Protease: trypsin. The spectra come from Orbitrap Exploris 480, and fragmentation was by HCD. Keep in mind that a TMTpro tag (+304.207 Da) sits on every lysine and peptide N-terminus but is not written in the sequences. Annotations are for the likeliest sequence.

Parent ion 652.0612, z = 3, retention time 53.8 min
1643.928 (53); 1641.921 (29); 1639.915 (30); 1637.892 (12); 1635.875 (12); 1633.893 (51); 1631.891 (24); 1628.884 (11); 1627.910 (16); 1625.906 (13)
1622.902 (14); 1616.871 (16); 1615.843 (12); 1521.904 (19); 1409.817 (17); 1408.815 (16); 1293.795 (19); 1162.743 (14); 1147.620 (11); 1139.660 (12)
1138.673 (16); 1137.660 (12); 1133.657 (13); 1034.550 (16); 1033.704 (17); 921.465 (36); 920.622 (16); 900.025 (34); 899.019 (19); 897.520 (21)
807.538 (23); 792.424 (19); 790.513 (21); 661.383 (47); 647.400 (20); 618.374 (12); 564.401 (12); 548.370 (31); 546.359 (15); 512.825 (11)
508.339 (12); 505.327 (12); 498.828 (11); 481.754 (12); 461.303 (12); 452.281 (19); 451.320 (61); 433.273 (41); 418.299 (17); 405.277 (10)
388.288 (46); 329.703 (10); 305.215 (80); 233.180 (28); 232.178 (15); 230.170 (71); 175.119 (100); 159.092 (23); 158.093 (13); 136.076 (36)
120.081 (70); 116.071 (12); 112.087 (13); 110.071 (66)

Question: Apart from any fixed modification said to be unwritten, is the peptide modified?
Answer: Nope.

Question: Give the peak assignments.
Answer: 112.087 [R-NH3 immonium], 158.093 [y1-NH3], 175.119 [y1], 305.215 [cleaved tag], 405.277 [a1], 433.273 [b1], 546.359 [b2], 647.400 [y8(2+)], 661.383 [b3], 790.513 [y4-NH3], 792.424 [b4], 807.538 [y4], 920.622 [y5], 921.465 [b5], 1033.704 [y6], 1034.550 [b6], 1162.743 [y7], 1293.795 [y8], 1408.815 [y9], 1409.817 [y9+i], 1521.904 [y10]

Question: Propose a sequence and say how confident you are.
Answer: QLDMELISLKR 99%

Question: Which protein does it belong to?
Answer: REST corepressor 3 (RCOR3, Q9P2K3), residues 244 to 254.